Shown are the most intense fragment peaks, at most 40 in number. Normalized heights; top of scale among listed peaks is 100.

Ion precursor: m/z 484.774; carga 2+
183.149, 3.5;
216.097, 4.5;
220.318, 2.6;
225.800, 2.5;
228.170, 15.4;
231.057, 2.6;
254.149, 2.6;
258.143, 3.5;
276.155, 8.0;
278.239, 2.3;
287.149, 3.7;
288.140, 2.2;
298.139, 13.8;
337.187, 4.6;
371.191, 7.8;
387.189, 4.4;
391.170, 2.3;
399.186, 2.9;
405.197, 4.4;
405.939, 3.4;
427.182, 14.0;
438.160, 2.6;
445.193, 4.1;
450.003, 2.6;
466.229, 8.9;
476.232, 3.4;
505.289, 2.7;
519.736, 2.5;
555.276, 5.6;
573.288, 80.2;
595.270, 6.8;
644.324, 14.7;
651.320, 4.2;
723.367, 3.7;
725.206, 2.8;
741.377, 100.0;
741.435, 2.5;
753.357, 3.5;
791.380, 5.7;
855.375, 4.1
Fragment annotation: 228.17 -> b2 | 258.14 -> y2-H2O | 276.16 -> y2 | 287.15 -> y5 2+ | 298.14 -> internal-PAE | 337.19 -> internal-PAPA | 371.19 -> y7 2+ | 387.19 -> y3-H2O | 405.20 -> y3 | 427.18 -> internal-PAEE | 466.23 -> internal-PAPAE | 476.23 -> y4 | 555.28 -> y5-H2O | 573.29 -> y5 | 595.27 -> internal-PAPAEE | 644.32 -> y6 | 723.37 -> y7-H2O | 741.38 -> y7
Peptide matches:
  VKPAPAEEK (0.99)
PTMs: none | Calculated mass: 967.5338 Da | Bonds covered: 6 of 8 | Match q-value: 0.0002 | From protein: Co-chaperonin GroES (groES, Q8KF03) | Termini: one end was not made by the enzyme

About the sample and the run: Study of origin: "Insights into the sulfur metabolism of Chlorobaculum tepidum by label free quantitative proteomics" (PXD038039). Material from Chlorobaculum tepidum TLS was analysed. enzyme=trypsin. The experiment used HCD for fragmentation.